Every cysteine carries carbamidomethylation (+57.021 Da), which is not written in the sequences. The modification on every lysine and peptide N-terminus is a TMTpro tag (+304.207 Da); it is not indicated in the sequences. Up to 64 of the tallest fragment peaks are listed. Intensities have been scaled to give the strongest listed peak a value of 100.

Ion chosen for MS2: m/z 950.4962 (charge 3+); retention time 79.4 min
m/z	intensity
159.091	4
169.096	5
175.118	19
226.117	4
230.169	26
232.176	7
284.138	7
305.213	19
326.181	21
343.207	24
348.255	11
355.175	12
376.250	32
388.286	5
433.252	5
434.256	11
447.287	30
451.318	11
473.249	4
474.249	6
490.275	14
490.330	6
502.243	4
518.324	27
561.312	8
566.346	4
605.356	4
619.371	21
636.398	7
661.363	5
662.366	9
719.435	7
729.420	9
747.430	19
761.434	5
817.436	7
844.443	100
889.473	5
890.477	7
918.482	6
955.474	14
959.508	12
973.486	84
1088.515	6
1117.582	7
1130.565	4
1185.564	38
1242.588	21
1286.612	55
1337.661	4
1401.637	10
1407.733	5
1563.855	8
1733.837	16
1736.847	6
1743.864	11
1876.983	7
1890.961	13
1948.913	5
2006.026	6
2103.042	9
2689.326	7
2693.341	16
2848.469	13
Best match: AAATQPDGKDTPDEPWAFPAR (near certain)
Mods: only the fixed ones | Elemental formula: C115[13C]14H195N29[15N]4O39 | Matched intensity: 75% | Bond coverage: 16 of 20 | Source protein: Staphylococcal nuclease domain-containing protein 1 (Snd1, Q78PY7) | Location: 63-83 | Residues the ladder does not order: P6-D7, G8-K9, P15-W16, P19-A20
Annotation:
844.443  y7
973.486  y8
1286.612  y11
1185.564  y10
376.250  b1
447.287  b2
518.324  b3
343.207  y3
326.181  y3-NH3
619.371  b4
305.213  intact tag
747.430  b5
175.118  y1
955.474  y8-H2O
490.275  y4
1890.961  y14
355.175  int. PWA
959.508  b7
348.255  a1
1401.637  y12
729.420  b5-H2O
2103.042  y16
1563.855  b10
561.312  y5
1876.983  b13
817.436  int. PDGKD
719.435  a5
284.138  int. PW
1088.515  y9
918.482  int. PDGKDT
2006.026  b14
490.330  a3
169.096  int. PA
502.243  int. PWAF
473.249  y4-NH3
605.356  int. DGK
159.091  imm. W
226.117  int. QP

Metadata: The sample originates from Mus musculus. Recorded for this sample: material: chondrocytes; extract: total protein (unenriched); fraction: 11. The digestion used trypsin. Mass spectrometer used: Orbitrap Fusion Lumos.